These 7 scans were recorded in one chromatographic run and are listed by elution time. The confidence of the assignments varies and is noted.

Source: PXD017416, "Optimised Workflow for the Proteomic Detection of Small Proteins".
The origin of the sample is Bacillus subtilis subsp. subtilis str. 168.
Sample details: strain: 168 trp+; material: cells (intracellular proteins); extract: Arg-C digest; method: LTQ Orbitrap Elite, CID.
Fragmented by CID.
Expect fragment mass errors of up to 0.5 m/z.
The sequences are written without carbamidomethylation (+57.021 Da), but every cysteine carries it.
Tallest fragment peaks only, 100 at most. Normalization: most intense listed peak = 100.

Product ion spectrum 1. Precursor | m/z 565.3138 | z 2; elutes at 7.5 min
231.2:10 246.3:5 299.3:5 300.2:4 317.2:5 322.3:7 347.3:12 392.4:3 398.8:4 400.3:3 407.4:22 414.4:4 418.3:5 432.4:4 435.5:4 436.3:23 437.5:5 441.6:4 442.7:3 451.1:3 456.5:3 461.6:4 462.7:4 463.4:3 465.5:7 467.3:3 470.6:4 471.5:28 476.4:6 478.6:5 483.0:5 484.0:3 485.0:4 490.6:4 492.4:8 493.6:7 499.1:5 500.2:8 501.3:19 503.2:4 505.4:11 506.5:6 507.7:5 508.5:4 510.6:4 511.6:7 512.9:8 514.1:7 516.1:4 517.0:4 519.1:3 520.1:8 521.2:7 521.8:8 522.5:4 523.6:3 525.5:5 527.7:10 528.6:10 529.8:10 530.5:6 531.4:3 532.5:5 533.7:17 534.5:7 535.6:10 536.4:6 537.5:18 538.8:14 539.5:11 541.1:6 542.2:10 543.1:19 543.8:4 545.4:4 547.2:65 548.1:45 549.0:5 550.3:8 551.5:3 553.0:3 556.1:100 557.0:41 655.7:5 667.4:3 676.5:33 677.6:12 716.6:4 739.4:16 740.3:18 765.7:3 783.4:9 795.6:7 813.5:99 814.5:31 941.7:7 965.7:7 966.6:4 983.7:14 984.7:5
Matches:
#1 STKHISETVK (0.99)
Calculated monoisotopic mass: 1128.6139 Da; Precursor mass error: -0.7 ppm; Matched intensity: 41%; Bond coverage: 8 of 9
Peak annotations: 246.3 y2 | 347.3 y3 | 476.4 y4 | 676.5 y6 | 813.5 y7 | 407.4 y7^2 | 941.7 y8 | 471.5 y8^2 | 521.8 y9^2 | 317.2 b3 | 783.4 b7 | 983.7 b9 | 545.4 y5-H2O | 795.6 y7-H2O | 299.3 b3-H2O | 436.3 b4-H2O | 550.3 b5-NH3 | 556.1 precursor-H2O^2 | 551.5 b5-NH3 M+1 | 677.6 y6 M+1 | 814.5 y7 M+1 | 984.7 b9 M+1

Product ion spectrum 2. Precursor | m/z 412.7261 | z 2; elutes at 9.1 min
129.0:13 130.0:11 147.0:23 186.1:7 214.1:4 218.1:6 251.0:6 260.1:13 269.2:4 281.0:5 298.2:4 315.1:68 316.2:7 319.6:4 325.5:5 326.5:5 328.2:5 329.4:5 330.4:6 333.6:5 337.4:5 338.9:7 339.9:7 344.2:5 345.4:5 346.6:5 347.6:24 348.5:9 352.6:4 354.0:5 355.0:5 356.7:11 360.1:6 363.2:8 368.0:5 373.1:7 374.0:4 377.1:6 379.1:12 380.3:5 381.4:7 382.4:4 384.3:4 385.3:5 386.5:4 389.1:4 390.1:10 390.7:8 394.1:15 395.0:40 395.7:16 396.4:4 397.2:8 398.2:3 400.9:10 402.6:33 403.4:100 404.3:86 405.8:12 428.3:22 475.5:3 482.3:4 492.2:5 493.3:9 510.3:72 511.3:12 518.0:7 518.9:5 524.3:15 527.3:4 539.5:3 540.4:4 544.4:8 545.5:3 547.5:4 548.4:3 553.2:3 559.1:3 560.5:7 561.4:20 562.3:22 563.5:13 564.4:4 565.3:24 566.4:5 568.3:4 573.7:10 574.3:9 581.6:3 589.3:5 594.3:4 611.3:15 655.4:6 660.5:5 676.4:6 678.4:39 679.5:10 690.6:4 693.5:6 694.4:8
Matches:
#1 MKHLPAQ (0.99)
Calculated monoisotopic mass: 823.4374 Da; Precursor mass error: +0.2 ppm; Matched intensity: 41%; Bond coverage: 6 of 6
Peak annotations: 147.0 y1 | 218.1 y2 | 315.1 y3 | 428.3 y4 | 565.3 y5 | 693.5 y6 | 260.1 b2 | 397.2 b3 | 510.3 b4 | 678.4 b6 | 129.0 y1-H2O | 298.2 y3-NH3 | 676.4 y6-NH3 | 379.1 b3-H2O | 492.2 b4-H2O | 493.3 b4-NH3 | 589.3 b5-H2O | 403.4 precursor-H2O^2 | 511.3 b4 M+1 | 566.4 y5 M+1 | 679.5 b6 M+1

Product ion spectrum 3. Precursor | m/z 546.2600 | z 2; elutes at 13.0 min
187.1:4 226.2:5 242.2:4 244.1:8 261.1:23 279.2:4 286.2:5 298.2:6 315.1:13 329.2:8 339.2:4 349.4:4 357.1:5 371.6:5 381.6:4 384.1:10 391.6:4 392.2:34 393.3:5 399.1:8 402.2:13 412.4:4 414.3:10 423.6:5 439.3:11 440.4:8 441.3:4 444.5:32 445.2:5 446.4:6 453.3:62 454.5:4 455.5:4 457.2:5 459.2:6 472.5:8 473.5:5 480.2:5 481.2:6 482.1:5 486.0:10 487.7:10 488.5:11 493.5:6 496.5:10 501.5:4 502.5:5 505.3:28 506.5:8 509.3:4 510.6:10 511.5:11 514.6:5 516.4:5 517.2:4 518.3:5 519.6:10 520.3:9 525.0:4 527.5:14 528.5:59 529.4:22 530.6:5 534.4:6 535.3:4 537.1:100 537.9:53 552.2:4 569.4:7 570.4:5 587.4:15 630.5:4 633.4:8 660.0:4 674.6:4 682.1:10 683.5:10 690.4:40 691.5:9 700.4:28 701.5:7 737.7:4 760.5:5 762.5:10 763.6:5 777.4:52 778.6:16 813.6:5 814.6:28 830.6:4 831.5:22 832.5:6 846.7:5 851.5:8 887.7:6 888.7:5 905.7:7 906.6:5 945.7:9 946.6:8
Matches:
#1 ADQSGQIMNK (0.99)
Calculated monoisotopic mass: 1090.5077 Da; Precursor mass error: -2.1 ppm; Matched intensity: 48%; Bond coverage: 7 of 9
Peak annotations: 261.1 y2 | 392.2 y3 | 505.3 y4 | 633.4 y5 | 690.4 y6 | 777.4 y7 | 453.3 y8^2 | 187.1 b2 | 315.1 b3 | 402.2 b4 | 459.2 b5 | 587.4 b6 | 700.4 b7 | 831.5 b8 | 244.1 y2-NH3 | 444.5 y8-H2O^2 | 298.2 b3-NH3 | 569.4 b6-H2O | 537.1 precursor-H2O^2 | 393.3 y3 M+1 | 506.5 y4 M+1 | 691.5 y6 M+1 | 701.5 b7 M+1 | 778.6 y7 M+1 | 832.5 b8 M+1

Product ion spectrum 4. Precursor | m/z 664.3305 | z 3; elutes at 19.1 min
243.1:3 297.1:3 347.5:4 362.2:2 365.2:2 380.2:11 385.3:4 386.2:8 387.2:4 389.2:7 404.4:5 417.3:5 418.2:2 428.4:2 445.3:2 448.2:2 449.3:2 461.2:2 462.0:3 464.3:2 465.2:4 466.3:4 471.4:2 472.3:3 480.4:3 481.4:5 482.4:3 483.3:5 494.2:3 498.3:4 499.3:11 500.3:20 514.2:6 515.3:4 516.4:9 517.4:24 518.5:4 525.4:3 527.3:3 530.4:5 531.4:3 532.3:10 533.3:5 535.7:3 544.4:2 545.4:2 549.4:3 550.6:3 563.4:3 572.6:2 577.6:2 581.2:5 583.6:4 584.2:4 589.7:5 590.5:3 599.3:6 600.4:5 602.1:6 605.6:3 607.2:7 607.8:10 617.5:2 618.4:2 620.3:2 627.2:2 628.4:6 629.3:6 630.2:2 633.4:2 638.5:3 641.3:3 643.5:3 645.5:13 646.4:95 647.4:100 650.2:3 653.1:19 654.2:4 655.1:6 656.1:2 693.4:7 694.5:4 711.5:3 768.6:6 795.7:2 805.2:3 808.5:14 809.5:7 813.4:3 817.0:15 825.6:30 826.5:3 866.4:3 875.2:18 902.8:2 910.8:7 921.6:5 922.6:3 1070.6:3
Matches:
#1 GNAVNNKDQQ(deam)IDYLKNR (0.50)
#2 GNAVNNKDQ(deam)QIDYLKNR (0.45)
Peak annotations for the leading candidate: 417.3 y3 | 530.4 y4 | 693.4 y5 | 808.5 y6 | 921.6 y7 | 647.4 y10^2 | 825.6 y13^2 | 875.2 y14^2 | 607.8 y15^3 | 645.5 y16^3 | 243.1 b3 | 813.4 b8 | 418.2 y3 M+1 | 694.5 y5 M+1 | 809.5 y6 M+1 | 922.6 y7 M+1

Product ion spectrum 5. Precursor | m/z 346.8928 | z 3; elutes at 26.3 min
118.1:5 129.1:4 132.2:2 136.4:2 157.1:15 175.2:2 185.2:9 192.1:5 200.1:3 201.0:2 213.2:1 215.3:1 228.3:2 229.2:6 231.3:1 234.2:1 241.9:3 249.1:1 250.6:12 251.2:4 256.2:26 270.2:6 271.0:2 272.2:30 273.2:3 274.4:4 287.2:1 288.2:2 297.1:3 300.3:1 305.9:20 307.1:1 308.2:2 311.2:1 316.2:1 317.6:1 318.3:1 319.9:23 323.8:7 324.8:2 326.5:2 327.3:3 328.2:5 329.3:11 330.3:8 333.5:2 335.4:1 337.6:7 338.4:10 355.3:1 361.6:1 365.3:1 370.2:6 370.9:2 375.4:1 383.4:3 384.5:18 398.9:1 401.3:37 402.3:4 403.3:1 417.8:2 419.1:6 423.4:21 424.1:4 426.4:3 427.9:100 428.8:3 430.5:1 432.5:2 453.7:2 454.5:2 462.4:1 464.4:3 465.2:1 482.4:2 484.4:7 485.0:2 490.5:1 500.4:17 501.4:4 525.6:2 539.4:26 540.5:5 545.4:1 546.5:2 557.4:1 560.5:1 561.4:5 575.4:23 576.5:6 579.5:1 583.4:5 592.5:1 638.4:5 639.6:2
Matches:
#1 AIKLIVEPR (0.99)
Calculated monoisotopic mass: 1037.6597 Da; Precursor mass error: -3.0 ppm; Matched intensity: 50%; Bond coverage: 6 of 8
Peak annotations: 272.2 y2 | 401.3 y3 | 500.4 y4 | 250.6 y4^2 | 427.9 y7^2 | 484.4 y8^2 | 185.2 b2 | 426.4 b4 | 539.4 b5 | 270.2 b5^2 | 638.4 b6 | 319.9 b6^2 | 384.5 b7^2 | 402.3 y3 M+1 | 501.4 y4 M+1 | 540.5 b5 M+1 | 639.6 b6 M+1

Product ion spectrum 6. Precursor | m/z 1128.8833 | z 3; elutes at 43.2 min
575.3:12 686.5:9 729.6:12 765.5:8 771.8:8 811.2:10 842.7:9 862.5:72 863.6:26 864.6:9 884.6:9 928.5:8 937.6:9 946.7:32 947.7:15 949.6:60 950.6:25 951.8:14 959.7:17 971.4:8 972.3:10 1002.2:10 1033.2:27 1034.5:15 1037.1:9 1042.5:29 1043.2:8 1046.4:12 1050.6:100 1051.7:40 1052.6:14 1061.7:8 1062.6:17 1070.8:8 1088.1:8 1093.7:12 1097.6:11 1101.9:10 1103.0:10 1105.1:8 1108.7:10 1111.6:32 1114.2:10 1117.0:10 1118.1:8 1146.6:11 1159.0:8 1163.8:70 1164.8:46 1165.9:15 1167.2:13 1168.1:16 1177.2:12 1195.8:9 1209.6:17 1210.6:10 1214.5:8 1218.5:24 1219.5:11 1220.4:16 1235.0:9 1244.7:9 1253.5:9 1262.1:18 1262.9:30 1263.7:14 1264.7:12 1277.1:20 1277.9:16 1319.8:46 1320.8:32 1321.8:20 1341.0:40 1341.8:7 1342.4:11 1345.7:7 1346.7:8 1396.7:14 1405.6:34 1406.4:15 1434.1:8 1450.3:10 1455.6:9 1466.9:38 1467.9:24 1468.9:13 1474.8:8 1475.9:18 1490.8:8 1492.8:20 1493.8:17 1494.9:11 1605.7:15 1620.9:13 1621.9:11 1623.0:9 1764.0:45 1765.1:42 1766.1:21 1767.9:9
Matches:
#1 METNVEKN(deam)SGTATEKPSLFGVITSPSVQFER (0.95)
Calculated monoisotopic mass: 3383.6555 Da; Precursor mass error: -8.1 ppm; Matched intensity: 48%; Bond coverage: 13 of 30
Peak annotations: 765.5 y6 | 862.5 y7 | 949.6 y8 | 1050.6 y9 | 1163.8 y10 | 1319.8 y12 | 1466.9 y13 | 1764.0 y16 | 946.7 y17^2 | 1061.7 y19^2 | 1341.0 y25^2 | 1405.6 y26^2 | 1455.6 y27^2 | 575.3 b5 | 1111.6 b21^2 | 1168.1 b22^2 | 1244.7 y11-H2O | 1346.7 b13-H2O | 937.6 y17-H2O^2 or y26^3 | 863.6 y7 M+1 | 950.6 y8 M+1 | 1051.7 y9 M+1 | 1164.8 y10 M+1 | 1320.8 y12 M+1 | 1765.1 y16 M+1

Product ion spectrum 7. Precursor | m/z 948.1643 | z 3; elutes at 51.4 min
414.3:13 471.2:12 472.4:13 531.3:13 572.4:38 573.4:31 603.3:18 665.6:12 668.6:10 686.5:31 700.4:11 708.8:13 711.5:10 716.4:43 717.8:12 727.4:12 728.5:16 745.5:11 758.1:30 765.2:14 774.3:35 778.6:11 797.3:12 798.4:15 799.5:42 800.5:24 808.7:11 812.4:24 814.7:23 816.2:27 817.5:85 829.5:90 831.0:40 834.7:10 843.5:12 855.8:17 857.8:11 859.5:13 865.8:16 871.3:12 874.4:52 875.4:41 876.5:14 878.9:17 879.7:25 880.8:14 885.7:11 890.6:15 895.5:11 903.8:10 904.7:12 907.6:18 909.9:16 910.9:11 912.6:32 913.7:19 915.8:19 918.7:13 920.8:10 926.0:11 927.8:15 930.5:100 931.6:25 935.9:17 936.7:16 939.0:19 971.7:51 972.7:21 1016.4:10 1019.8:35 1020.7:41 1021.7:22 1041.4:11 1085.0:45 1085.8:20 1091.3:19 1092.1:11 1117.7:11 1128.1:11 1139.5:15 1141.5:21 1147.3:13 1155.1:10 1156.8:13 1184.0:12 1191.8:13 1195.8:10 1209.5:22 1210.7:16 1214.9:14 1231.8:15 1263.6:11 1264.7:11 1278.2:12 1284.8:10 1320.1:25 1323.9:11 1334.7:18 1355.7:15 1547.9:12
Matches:
#1 GFEAEGAAAIVRN(deam)EVIENPETIATAIR (0.80)
#2 GFEAEGAAAIVRNEVIENPETIATAIR selected as M+1 (0.05)
#3 something unlisted (0.15)
Peak annotations for the leading candidate: 531.3 y5 | 745.5 y7 | 874.4 y8 | 971.7 y9 | 778.6 y14^2 | 1019.8 y18^2 | 1155.1 y22^2 | 1016.4 b11 | 708.8 b14^2 | 879.7 b17^2 | 1156.8 b22^2 | 1278.2 b25^2 | 1334.7 b26^2 | 727.4 y7-H2O | 1091.3 y20^2 or b21-H2O^2 | 972.7 y9 M+1